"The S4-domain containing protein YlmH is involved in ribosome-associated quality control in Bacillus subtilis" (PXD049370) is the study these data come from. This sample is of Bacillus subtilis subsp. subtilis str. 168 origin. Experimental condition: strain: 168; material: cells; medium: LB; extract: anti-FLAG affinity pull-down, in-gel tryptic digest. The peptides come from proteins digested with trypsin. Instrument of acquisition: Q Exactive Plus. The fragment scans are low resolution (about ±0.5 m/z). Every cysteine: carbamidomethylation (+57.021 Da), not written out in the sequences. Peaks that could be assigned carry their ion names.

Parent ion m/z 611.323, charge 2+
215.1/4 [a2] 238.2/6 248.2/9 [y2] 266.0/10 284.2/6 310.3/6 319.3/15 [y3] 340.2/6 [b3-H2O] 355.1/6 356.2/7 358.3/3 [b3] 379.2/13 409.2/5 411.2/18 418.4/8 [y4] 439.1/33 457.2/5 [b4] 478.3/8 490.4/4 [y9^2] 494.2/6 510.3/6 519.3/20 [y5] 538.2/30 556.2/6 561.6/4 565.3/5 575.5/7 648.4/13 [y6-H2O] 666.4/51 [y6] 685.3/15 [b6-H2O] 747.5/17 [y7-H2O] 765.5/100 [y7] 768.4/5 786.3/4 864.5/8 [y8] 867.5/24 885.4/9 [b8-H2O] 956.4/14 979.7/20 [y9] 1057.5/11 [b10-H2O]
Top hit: EIDVVM(+15.99)TVATK (99%)
Molecular formula: C52H92N12O19S | Monoisotopic mass: 1220.6322 Da | From protein: Purine biosynthesis transcriptional repressor PurR (purR, P37551) | Residues: 130-140 | Observed mass: 1220.631 Da